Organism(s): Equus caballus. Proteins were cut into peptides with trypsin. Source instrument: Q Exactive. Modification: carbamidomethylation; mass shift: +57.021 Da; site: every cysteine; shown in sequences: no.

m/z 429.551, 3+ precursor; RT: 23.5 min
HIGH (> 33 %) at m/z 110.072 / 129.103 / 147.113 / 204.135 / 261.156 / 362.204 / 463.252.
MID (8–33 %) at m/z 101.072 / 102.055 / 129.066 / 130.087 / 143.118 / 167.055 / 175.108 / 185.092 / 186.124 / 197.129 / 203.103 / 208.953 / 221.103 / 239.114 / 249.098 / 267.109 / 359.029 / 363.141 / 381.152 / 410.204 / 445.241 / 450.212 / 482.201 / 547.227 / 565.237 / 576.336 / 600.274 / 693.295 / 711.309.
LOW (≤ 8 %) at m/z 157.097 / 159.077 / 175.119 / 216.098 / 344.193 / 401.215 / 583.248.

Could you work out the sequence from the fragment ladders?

Precursor at m/z 429.551 and 3+, hence neutral mass 1285.631 Da.

y ladder (C-terminus first), start = water + proton (19.018):
y1 147.113: +128.095 = K
y2 204.135: +57.022 = G
y3 261.156: +57.021 = G
y4 362.204: +101.048 = T
y5 463.252: +101.048 = T
y6 576.336: +113.084 = L/I
Between the last y ion and the whole peptide (MH+): 710.30 = a gap, not read here

b ions: N-terminus first, starting mass one proton (1.007):
b(n) 381.152: +380.145 = a gap, not read here
b(n) 482.201: +101.049 = T
b(n) 583.248: +101.047 = T
b(n) 711.309: +128.061 = Q

Combined: {380.145}TTQLTTGGK. These steps give only the mass of each gap. I and L are not distinguished.

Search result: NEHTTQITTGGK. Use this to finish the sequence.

The gap of 380.145 is NEH, calculated 380.144.
Total: 1285.626 Da calculated, 1285.631 Da from the precursor.

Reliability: very high
Matched peaks: 261.156 is y3, 463.252 is y5, 362.204 is y4, 110.072 is H immonium, 129.103 is y1-18, 147.113 is y1, 204.135 is y2, 101.072 is Q immonium, 130.087 is y1-17, 381.152 is b3, 565.237 is b5-18, 576.336 is y6, 186.124 is y2-18, 711.309 is b6, 693.295 is b6-18, 482.201 is b4, 239.114 is int. HT, 203.103 is int. TT, 175.108 is int. TT-28, 267.109 is int. EH, 363.141 is b3-18, 185.092 is int. TT-18, 249.098 is int. EH-18, 102.055 is E immonium, 445.241 is y5-18, 221.103 is int. HT-18, 344.193 is y4-18, 583.248 is b5, 216.098 is a2, 159.077 is int. TG